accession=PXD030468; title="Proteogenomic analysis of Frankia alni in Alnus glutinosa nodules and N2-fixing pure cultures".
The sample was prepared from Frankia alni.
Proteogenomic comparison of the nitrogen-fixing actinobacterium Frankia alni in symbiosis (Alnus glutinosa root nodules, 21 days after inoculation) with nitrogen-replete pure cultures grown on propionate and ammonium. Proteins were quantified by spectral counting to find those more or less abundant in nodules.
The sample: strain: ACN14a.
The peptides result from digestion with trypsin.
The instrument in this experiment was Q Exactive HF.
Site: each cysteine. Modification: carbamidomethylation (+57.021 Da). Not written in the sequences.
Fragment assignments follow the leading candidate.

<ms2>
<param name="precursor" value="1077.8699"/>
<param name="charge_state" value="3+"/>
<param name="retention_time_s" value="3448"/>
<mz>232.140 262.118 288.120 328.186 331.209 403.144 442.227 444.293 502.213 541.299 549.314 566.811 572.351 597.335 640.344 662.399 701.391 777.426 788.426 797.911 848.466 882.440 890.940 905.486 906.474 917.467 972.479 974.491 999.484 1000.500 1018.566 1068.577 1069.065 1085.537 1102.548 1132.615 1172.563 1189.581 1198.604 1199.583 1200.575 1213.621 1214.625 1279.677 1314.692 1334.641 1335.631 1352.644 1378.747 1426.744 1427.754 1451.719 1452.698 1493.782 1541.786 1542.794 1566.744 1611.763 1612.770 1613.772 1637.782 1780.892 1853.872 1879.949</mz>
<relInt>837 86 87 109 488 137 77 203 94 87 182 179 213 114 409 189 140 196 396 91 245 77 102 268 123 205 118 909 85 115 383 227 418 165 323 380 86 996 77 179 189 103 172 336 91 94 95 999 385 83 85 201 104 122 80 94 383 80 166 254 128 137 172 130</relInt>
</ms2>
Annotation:
232.140: y2 +GR
331.209: y3 +V
444.293: y4 +I
572.351: y5 +Q
701.391: y6 +E
788.426: y7 +S
917.467: y8 +E
974.491: y9 +G
1102.548: y10 +Q
1189.581: y11 +S
1352.644: y12 +Y
1451.719: y13 +V
1566.744: y14 +D
1637.782: y15 +A
549.314: b5
662.399: b6 +L
777.426: b7 +D
848.466: b8 +A
905.486: b9 +G
1018.566: b10 +I
1132.615: b11 +N
566.811: b11++
1279.677: b12 +F
640.344: b12++
1378.747: b13 +V
1493.782: b14 +D
797.911: b15++ +T
1780.892: b17 +AD
890.940: b17++
1879.949: b18 +V
1172.563: y11-NH3
1334.641: y12-H2O
1335.631: y12-NH3
882.440: b17-NH3++
262.118: int. NF
288.120: int. DTA
403.144: int. DTAD
Possible sequences:
1) IINHALDAGINFVDTADVYSQGESEQIVGR [99%]
Formula: C140H219N39O49; Calculated monoisotopic mass: 3230.5844 Da; Mass error: +1.1 ppm; Explained intensity: 75%; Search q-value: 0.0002